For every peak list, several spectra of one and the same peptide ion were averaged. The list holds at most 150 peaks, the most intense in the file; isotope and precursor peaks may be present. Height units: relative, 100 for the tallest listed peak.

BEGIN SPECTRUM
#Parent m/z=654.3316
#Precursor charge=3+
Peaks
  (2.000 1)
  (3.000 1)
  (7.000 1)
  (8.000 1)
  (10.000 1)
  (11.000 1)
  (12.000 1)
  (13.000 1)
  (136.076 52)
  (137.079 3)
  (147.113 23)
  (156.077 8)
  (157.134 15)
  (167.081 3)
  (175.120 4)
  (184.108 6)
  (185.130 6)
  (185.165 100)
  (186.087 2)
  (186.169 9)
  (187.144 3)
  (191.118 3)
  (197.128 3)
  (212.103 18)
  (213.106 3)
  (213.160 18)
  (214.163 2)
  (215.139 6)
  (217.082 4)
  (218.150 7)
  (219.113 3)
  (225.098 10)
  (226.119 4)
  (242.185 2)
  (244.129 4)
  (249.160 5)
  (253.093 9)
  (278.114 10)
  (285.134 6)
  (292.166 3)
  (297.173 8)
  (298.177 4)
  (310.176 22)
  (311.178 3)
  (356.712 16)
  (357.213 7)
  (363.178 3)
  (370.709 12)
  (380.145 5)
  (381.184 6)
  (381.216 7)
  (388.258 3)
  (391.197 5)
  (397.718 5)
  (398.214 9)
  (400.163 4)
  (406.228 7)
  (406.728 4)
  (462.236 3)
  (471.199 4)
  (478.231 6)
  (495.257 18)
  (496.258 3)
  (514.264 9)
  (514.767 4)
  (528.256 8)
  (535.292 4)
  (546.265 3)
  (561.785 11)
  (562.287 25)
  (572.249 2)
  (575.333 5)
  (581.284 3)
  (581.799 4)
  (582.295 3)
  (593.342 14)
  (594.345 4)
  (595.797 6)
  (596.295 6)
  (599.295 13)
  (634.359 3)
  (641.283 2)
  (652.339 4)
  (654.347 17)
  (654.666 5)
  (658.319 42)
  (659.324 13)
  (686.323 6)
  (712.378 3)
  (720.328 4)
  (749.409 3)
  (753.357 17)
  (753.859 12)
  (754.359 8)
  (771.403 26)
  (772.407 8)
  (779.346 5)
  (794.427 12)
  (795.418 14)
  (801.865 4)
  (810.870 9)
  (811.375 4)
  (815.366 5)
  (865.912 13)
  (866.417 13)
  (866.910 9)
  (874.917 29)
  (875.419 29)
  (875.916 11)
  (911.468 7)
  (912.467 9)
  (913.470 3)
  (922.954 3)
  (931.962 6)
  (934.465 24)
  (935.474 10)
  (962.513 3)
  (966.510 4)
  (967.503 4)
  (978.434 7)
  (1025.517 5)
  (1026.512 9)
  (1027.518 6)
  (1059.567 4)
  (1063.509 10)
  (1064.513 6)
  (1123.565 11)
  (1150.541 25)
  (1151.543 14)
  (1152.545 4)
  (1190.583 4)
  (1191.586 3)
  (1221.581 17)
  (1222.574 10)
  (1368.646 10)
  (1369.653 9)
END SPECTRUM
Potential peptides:
  VIKN[Deamidated]HFASEYIYNAYK	secure, 99%
Modifications: deamidation on N4; Elemental formula: C93H133N21O26; Calculated mass: 1959.9731 Da; From protein: Bifunctional aldehyde-alcohol dehydrogenase AdhE (adhE, P0A9Q7); Taxon: Escherichia coli; Residues whose order the peaks leave open: V1-I2
Interpreted peaks:
mz,ion
147.11,y1
310.18,y2
381.22,y3
495.26,y4
658.32,y5
771.40,y6
934.47,y7
1063.51,y8
1150.54,y9
1221.58,y10
1368.65,y11
753.36,y12(2+)
810.87,y13(2+)
874.92,y14(2+)
213.16,b2
593.34,b5
297.17,b5(2+)
370.71,b6(2+)
406.23,b7(2+)
514.26,b9(2+)
1190.58,b10
595.80,b10(2+)
652.34,b11(2+)
292.17,y2-18
478.23,y4-17
801.87,y13-18(2+)
865.91,y14-18(2+)
922.95,y15-17(2+)
575.33,b5-18
794.43,b7-17
185.17,a2
186.09,internal-NA
191.12,internal-FA-28
217.08,internal-SE
219.11,internal-FA
225.10,internal-N[Deamidated]H-28
242.19,internal-IK
244.13,internal-KN[Deamidated]
253.09,internal-N[Deamidated]H
278.11,internal-YN
285.13,internal-HF
357.21,internal-IKN[Deamidated]
380.15,internal-SEY
381.18,internal-KN[Deamidated]H
391.20,internal-IYN
400.16,internal-N[Deamidated]HF
462.24,internal-IYNA
471.20,internal-N[Deamidated]HFA
528.26,internal-KN[Deamidated]HF
136.08,Y immonium
137.08,Y immonium 13C
186.17,a2 13C
214.16,b2 13C
311.18,y2 13C
406.73,b7(2+) 13C
496.26,y4 13C
514.77,b9(2+) 13C
594.35,b5 13C
596.30,b10(2+) 13C
659.32,y5 13C
753.86,y12(2+) 13C
754.36,y12(2+) 13C2
772.41,y6 13C
811.38,y13(2+) 13C
866.42,y14-18(2+) 13C
866.91,y14-18(2+) 13C2
875.42,y14(2+) 13C
875.92,y14(2+) 13C2
935.47,y7 13C
1064.51,y8 13C
1151.54,y9 13C
1152.55,y9 13C2
1191.59,b10 13C
1222.57,y10 13C
1369.65,y11 13C

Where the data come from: Source species: Escherichia coli. Fragmentation technique: HCD.